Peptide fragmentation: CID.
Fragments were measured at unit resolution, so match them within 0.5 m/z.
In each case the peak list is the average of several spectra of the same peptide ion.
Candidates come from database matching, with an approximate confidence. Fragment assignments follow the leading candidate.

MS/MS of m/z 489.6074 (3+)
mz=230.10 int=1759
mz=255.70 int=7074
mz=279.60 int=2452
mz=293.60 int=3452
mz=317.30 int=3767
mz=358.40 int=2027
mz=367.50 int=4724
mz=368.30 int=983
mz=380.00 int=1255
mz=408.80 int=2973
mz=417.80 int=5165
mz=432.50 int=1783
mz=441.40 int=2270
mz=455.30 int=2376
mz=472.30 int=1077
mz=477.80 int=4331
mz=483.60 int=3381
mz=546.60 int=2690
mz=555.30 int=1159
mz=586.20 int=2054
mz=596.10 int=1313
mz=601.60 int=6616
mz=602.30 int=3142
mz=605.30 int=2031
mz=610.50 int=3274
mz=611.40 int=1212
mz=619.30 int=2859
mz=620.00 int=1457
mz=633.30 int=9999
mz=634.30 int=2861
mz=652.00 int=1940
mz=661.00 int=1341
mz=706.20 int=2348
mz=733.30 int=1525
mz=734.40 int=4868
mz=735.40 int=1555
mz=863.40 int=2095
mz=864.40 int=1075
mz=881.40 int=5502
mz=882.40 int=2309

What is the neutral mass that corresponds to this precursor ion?
Subtract 1.00728 from the m/z and multiply the result by 3: 1465.800 Da.

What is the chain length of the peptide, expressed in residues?
Number of residues: 12.

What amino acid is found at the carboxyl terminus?
Lysine, symbol K.

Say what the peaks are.
y5 633.30, y5++ 317.30, y6 +T 734.40, y7 +F 881.40, y7++ 441.40, y9++ +PM 555.30, y10++ +Q 619.30, b2 +TK 230.10, b4 +QP 455.30, b5 +M 586.20, b5++ 293.60, b6 +F 733.30, b7++ +T 417.80, b11++ 661.00, y7-H2O 863.40, b7-H2O++ 408.80, b11-H2O++ 652.00, y6++ or b6++ 367.50, precursor-H2O+++ 483.60, y5 13C 634.30, y6 13C 735.40, y7-H2O 13C 864.40, y7 13C 882.40

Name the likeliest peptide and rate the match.
  TKQPMFTPYLIK (prob. 0.99)

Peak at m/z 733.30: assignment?
The signal at m/z 733.30 corresponds to b6, namely the first 6 residues (TKQPMF), charge 1+.

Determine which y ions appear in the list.
y5, y6, y7, y9 and y10.

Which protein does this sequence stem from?
2',3'-cyclic-nucleotide 2'-phosphodiesterase/3'-nucleotidase (cpdB, P08331), residues 147 to 158.